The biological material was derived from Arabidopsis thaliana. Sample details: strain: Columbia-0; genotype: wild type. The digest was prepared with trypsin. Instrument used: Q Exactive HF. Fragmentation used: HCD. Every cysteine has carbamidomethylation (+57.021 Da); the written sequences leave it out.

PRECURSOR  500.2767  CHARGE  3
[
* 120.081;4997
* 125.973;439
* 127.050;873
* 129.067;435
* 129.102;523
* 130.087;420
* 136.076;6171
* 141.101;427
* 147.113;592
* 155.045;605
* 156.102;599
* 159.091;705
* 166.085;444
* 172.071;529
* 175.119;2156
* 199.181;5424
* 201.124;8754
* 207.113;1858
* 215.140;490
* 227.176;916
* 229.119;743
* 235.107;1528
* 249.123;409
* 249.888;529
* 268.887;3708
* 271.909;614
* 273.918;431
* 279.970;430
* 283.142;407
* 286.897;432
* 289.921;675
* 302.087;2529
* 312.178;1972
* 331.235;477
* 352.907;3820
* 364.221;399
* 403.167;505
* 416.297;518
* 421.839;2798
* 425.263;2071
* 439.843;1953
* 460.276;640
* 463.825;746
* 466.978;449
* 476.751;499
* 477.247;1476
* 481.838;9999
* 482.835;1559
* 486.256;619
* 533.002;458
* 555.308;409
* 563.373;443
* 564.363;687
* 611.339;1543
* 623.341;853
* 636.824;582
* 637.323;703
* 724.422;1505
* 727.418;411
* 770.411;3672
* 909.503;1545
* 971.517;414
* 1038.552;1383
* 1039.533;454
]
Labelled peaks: 136.076 imm Y, 159.091 imm W, 175.119 y1, 199.181 a2, 227.176 b2, 312.178 y2, 425.263 y3, 611.339 y4, 636.824 y10^2, 637.323 y10^2 M+1, 724.422 y5, 909.503 y7, 1038.552 y8
Interpretation: LLYAEGQLWLHR
Match confidence: 99%
Modifications: none | Elemental formula: C71H107N19O17 | Matched intensity: 28% | Backbone bonds with an ion: 8 of 11 | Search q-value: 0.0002 | Source protein: Signal peptidase complex catalytic subunit SEC11 (At1g52600, Q570X6) | Residues: 125-136 | Taxon: Arabidopsis thaliana | Observed mass: 1497.808 Da